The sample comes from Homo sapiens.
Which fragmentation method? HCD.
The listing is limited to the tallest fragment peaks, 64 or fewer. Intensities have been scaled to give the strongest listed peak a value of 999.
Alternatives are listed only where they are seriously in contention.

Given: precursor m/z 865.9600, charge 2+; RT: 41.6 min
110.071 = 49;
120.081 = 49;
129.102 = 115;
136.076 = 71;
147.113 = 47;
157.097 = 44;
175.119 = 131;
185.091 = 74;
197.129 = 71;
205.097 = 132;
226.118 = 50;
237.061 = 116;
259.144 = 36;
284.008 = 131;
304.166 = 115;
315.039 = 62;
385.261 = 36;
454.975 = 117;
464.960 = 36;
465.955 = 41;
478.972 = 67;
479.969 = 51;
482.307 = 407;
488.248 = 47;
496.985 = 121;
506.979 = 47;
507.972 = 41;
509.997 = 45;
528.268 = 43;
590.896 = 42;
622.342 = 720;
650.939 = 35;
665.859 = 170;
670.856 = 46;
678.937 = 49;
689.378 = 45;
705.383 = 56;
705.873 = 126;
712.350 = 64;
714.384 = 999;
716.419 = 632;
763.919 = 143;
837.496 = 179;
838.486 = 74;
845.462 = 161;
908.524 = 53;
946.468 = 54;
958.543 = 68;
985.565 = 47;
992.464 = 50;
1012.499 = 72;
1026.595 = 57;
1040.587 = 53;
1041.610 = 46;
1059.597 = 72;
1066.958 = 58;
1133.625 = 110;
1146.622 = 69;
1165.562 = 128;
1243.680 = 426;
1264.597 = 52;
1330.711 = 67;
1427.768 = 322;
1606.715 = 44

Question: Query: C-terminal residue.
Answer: That is leucine or isoleucine (L/I).

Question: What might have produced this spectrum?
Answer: {"FGVPSPSTLEPHPRPL": "firm, 99%"}

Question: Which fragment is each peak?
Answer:
482.307 y4
716.419 y6
845.462 y7
958.543 y8
1059.597 y9
1146.622 y10
1243.680 y11
622.342 y11++
1330.711 y12
665.859 y12++
1427.768 y13
714.384 y13++
763.919 y14++
205.097 b2
304.166 b3
488.248 b5
705.383 y13-H2O++
705.873 y13-NH3++
129.102 internal GV-CO
157.097 internal GV
185.091 internal PS
197.129 internal VP
528.268 internal PSTLE
110.071 imm(H)
120.081 imm(F)

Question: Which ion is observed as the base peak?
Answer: m/z 714.384 is assigned as y13++, that is, the last 13 residues (PSPSTLEPHPRPL), charge 2+.

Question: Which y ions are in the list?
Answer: y4, y6, y7, y8, y9, y10, y11, y12, y13 and y14.

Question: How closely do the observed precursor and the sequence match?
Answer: With a calculated m/z of 865.9649, the error comes to -5.6 ppm.